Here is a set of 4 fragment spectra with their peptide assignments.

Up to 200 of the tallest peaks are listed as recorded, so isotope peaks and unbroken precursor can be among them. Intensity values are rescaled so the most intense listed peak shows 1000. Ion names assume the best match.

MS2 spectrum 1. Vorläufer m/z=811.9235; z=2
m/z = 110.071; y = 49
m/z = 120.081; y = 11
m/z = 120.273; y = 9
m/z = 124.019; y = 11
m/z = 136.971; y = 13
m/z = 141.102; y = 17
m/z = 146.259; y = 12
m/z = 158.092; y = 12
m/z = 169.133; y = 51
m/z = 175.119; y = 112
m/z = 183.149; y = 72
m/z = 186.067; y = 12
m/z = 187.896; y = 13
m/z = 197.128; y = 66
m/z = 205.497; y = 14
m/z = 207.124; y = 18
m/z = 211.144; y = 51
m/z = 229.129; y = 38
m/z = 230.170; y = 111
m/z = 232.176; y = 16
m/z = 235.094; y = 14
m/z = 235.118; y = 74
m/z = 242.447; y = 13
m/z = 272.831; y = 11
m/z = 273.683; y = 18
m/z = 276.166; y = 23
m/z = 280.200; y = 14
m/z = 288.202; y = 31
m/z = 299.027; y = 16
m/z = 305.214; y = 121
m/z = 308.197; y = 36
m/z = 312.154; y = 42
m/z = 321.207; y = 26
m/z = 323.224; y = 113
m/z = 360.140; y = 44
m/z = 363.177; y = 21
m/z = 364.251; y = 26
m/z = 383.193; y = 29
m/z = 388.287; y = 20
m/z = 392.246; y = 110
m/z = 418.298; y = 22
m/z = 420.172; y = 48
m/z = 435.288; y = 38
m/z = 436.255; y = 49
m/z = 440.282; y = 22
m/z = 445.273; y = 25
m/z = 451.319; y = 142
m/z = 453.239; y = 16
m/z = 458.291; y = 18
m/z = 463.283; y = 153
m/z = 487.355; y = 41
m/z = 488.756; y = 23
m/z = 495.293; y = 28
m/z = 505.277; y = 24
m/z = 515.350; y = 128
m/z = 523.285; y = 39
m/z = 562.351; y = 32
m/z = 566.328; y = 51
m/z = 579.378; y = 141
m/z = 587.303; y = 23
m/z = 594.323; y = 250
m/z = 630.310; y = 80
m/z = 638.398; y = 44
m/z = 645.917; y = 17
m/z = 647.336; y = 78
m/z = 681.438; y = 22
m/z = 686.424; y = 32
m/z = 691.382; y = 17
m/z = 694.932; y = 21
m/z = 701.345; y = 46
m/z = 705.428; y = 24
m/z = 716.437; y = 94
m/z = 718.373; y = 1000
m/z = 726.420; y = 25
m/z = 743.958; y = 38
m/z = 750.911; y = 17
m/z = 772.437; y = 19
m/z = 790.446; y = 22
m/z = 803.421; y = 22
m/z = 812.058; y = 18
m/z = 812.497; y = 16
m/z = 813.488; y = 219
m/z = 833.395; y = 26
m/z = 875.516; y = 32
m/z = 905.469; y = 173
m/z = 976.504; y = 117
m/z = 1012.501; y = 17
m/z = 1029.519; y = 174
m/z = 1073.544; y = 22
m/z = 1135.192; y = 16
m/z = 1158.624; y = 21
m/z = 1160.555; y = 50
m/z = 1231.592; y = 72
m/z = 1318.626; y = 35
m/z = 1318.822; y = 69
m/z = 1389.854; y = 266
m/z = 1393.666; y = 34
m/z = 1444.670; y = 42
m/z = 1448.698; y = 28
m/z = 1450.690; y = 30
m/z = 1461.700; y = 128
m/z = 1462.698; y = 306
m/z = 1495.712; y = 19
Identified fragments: 175.119 is y1, 288.202 is y2, 647.336 is y5, 718.373 is y6, 833.395 is y7, 1029.519 is y9, 1160.555 is y10, 1231.592 is y11, 392.246 is b1, 463.283 is b2, 594.323 is b3, 691.382 is b4, 790.446 is b5, 905.469 is b6, 976.504 is b7, 158.092 is y1-NH3, 420.172 is y3-NH3, 630.310 is y5-NH3, 701.345 is y6-NH3, 1012.501 is y9-NH3, 445.273 is b2-H2O, 772.437 is b5-H2O, 364.251 is a1, 435.288 is a2, 566.328 is a3, 169.133 is int PV-CO, 183.149 is int PL-CO, 197.128 is int PV, 211.144 is int PL, 312.154 is int PVD, 360.140 is int PLC[+45.9877], 383.193 is int PVDA, 305.214 is intact tag
Leading candidate: [+304.2071]-SAMPVDAPLC[+45.9877]LR, probability 90%

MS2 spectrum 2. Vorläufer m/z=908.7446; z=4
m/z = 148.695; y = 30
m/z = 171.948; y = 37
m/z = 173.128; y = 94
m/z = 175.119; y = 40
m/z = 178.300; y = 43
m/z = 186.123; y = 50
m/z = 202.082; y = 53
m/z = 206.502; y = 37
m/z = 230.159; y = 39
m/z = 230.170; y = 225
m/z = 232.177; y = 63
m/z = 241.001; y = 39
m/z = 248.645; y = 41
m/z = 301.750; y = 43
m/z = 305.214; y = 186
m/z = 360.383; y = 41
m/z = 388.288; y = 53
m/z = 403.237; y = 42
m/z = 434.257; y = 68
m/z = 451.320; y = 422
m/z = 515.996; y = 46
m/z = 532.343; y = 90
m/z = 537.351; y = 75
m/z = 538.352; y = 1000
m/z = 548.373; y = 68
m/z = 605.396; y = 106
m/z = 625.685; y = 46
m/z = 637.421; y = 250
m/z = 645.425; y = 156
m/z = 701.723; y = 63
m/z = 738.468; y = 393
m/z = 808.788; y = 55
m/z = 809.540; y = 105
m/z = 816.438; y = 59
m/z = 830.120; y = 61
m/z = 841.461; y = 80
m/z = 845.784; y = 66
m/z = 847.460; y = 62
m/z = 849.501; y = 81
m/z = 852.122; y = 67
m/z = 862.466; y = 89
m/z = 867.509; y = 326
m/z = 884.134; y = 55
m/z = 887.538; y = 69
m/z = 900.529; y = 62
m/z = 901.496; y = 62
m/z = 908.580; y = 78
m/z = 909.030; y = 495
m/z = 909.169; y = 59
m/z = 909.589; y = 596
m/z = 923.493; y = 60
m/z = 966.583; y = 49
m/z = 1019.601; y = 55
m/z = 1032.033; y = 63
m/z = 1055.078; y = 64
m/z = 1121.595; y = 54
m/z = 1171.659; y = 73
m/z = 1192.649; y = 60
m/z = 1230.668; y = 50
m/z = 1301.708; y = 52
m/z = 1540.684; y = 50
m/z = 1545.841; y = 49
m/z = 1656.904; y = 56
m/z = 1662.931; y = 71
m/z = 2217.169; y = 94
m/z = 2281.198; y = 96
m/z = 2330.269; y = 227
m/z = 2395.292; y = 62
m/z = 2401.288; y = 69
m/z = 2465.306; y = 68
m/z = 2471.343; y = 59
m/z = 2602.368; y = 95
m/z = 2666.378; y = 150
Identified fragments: 451.320 is y1, 538.352 is y2, 637.421 is y3, 738.468 is y4, 867.509 is y5, 966.583 is y6, 434.257 is b1, 2281.198 is b11, 2465.306 is b13, 2666.378 is b15, 849.501 is y5-H2O, 2330.269 is b12-CH4SO, 2602.368 is b15-CH4SO, 202.082 is int SN, 305.214 is intact tag
Leading candidate: (+304.21)-EK(+304.21)SEM(+15.99)K(+304.21)M(+15.99)EIDDLASNVETVSK(+304.21), probability 90%

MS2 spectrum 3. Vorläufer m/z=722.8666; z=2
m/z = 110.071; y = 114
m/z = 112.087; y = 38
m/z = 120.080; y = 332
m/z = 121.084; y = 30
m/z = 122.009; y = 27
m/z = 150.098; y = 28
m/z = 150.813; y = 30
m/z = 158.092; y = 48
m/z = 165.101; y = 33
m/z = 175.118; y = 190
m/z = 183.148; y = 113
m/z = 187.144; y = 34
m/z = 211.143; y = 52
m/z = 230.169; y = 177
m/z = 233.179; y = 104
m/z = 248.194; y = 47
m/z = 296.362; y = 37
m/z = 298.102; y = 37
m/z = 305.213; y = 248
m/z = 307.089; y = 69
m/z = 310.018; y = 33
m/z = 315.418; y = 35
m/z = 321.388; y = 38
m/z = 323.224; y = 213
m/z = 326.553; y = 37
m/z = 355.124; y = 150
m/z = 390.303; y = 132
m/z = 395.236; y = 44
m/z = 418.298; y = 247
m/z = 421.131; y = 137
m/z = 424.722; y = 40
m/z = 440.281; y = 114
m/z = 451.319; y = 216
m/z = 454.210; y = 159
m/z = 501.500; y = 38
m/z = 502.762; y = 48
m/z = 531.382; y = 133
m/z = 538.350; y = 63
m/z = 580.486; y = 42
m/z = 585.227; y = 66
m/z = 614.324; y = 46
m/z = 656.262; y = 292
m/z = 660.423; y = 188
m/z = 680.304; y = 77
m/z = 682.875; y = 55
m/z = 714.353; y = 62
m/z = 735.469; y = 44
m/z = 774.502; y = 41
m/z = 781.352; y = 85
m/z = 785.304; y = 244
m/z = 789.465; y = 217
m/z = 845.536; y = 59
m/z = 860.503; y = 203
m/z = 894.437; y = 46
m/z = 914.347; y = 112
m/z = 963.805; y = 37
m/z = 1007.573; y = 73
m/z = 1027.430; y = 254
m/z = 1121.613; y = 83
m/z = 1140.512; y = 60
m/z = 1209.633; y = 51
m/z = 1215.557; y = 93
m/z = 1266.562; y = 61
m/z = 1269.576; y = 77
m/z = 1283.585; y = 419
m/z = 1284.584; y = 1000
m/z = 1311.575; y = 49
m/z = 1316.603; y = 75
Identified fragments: 175.118 is y1, 585.227 is y4, 656.262 is y5, 785.304 is y6, 914.347 is y7, 1027.430 is y8, 418.298 is b1, 531.382 is b2, 660.423 is b3, 789.465 is b4, 860.503 is b5, 1007.573 is b6, 1121.613 is b7, 158.092 is y1-NH3, 307.089 is y2-NH3, 421.131 is y3-NH3, 390.303 is a1, 714.353 is prec-NH3++, 112.087 is Imm-R-NH3, 120.080 is Imm-F, 305.213 is intact tag, 121.084 is Imm-F iso1
Leading candidate: [+304.2071]-LLEEAFNC[+45.9877]R, probability 90%

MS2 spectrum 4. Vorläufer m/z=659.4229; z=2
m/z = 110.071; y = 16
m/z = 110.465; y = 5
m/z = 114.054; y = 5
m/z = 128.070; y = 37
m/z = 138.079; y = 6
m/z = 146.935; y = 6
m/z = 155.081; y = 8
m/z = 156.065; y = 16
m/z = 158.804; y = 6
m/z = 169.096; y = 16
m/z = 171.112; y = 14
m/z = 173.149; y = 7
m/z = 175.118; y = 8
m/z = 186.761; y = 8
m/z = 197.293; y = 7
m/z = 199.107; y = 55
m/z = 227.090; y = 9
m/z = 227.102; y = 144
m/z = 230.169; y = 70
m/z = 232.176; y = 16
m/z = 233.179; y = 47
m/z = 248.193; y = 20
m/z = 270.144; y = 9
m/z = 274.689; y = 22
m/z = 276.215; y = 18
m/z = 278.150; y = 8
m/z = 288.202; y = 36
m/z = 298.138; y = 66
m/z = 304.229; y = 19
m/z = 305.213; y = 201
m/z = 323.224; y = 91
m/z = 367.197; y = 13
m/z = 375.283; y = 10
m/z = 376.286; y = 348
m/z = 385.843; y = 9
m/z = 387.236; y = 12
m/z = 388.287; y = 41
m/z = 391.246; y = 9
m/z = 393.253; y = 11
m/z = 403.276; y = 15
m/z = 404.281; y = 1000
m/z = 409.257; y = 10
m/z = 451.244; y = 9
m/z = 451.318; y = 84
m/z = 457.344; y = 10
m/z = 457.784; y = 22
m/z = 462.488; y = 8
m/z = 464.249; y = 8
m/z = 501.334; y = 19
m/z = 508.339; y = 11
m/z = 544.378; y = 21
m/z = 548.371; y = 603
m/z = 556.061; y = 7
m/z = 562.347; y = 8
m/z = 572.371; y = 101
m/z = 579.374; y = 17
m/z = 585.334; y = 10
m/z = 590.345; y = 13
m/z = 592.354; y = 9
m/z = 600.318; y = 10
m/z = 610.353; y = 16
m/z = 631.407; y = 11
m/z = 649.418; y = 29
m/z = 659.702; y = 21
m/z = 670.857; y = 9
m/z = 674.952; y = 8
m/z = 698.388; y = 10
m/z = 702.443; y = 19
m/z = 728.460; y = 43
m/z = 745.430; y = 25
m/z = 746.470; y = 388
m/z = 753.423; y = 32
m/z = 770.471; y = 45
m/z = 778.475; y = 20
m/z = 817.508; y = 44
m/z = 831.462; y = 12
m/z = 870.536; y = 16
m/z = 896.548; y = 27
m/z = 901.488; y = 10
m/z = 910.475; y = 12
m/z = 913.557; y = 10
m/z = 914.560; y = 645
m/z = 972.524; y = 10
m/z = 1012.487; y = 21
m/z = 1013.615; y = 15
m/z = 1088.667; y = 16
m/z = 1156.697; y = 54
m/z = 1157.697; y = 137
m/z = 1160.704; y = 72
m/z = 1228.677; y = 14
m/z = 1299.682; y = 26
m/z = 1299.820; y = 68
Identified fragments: 451.318 is y1, 548.371 is y2, 649.418 is y3, 746.470 is y4, 817.508 is y5, 409.257 is y5++, 914.560 is y6, 457.784 is y6++, 404.281 is b1, 501.334 is b2, 572.371 is b3, 770.471 is b5, 631.407 is y3-H2O, 728.460 is y4-H2O, 896.548 is y6-H2O, 376.286 is a1, 544.378 is a3, 169.096 is int PA, 171.112 is int PT-CO, 199.107 is int PT, 270.144 is int APT, 367.197 is int PAPT, 464.249 is int PAPTP, 305.213 is intact tag
Leading candidate: (+304.21)-VPAPTPK(+304.21), probability 99%

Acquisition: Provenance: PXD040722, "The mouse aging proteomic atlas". Sample: Mus musculus. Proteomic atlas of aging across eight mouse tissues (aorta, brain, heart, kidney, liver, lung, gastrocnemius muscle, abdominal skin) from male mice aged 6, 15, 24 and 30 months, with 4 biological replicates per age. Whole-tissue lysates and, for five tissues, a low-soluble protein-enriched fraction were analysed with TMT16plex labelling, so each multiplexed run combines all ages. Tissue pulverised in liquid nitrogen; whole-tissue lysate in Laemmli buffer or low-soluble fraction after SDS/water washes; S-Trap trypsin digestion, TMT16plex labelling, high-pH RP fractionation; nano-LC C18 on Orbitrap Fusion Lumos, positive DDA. Enzyme: trypsin. Acquisition was done on Orbitrap Fusion Lumos.